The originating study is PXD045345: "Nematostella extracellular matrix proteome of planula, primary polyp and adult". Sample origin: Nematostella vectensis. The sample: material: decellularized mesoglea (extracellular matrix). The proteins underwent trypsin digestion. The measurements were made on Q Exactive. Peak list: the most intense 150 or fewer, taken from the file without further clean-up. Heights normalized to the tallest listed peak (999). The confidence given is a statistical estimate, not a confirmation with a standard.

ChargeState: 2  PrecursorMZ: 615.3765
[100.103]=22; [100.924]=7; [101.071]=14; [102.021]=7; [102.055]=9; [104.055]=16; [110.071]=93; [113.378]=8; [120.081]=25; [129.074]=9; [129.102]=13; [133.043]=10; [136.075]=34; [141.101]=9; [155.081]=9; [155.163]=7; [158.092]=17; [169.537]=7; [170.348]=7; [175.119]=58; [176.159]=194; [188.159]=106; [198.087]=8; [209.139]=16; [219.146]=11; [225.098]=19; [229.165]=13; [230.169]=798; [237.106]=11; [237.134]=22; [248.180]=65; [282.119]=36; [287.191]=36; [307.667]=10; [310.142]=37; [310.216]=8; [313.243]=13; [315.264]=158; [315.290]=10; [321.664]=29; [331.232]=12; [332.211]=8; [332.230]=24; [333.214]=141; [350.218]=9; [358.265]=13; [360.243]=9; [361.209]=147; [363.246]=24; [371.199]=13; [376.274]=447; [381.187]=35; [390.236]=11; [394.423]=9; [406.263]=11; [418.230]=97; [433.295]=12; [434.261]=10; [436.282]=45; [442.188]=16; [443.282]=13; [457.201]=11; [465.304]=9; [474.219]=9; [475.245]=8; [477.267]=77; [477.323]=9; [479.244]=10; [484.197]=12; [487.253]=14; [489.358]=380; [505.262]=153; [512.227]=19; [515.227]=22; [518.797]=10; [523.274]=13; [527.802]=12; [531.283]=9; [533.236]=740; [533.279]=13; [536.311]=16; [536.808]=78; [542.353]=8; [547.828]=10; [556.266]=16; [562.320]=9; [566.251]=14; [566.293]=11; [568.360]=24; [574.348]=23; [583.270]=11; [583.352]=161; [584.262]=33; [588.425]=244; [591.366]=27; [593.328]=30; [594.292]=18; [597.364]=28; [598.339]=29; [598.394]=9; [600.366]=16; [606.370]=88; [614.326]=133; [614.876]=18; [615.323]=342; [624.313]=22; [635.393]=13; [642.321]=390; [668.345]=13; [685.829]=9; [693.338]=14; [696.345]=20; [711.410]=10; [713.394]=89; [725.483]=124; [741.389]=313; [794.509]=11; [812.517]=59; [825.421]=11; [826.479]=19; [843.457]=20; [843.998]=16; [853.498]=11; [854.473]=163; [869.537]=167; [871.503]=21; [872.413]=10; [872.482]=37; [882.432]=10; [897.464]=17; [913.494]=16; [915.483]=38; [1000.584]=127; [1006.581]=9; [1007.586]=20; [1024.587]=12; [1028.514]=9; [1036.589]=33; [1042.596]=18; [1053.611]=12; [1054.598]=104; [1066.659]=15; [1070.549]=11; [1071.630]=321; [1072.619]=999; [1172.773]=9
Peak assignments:
376.274	y1 +K[+229.1629]
489.358	y2 +L
588.425	y3 +V
725.483	y4 +H
363.246	y4++
812.517	y5 +S
869.537	y6 +G
361.209	b1 +[+229.1629]-M
418.230	b2 +G
505.262	b3 +S
642.321	b4 +H
321.664	b4++
741.389	b5 +V
371.199	b5++
854.473	b6 +L
358.265	y1-H2O
794.509	y5-H2O
487.253	b3-H2O
624.313	b4-H2O
333.214	a1
390.236	a2
477.267	a3
614.326	a4
713.394	a5
826.479	a6
606.370	p-H2O++
282.119	int(GSH)
350.218	int(HVL)
381.187	int(GSHV)
110.071	imm H
230.169	cleaved tag
Call: [+229.1629]-MGSHVLK[+229.1629]
Estimated probability: 99%
Formula: C49[13C]8H98N12[15N]2O13S; Calculated monoisotopic mass: 1228.7368 Da; Precursor mass error: +1.4 ppm; Share of listed intensity explained: 46%; Bond coverage: 6 of 6; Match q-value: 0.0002; Stretches of unproven order: none